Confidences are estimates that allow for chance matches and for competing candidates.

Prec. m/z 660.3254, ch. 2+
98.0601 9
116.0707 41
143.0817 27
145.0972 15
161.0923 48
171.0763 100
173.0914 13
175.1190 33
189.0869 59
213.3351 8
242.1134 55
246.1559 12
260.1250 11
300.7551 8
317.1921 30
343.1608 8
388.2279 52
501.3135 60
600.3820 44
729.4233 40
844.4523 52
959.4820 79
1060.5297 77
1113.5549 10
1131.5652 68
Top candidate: STATDDEVLAAAR (very high, 99%)
Precursor mass error: -0.2 ppm; Backbone bonds with an ion: 11 of 12; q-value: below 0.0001; Measured neutral mass: 1318.636 Da; Residues the ladder does not order: S1-T2
Fragment matches:
mz,ion
175.1190,y1+ +R
246.1559,y2+ +A
317.1921,y3+ +A
388.2279,y4+ +A
501.3135,y5+ +L
600.3820,y6+ +V
729.4233,y7+ +E
844.4523,y8+ +D
959.4820,y9+ +D
1060.5297,y10+ +T
1131.5652,y11+ +A
189.0869,b2+ +ST
260.1250,b3+ +A
1113.5549,y11-H2O+
171.0763,b2-H2O+
242.1134,b3-H2O+
343.1608,b4-H2O+
161.0923,a2+
143.0817,int AA
145.0972,int TA-CO
173.0914,int TA

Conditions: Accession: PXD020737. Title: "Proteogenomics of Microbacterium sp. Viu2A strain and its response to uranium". Sample source (organism): Microbacterium sp. Conditions of this sample: strain: Viu2A. Digestion of the proteins employed trypsin. Source instrument: Q Exactive HF.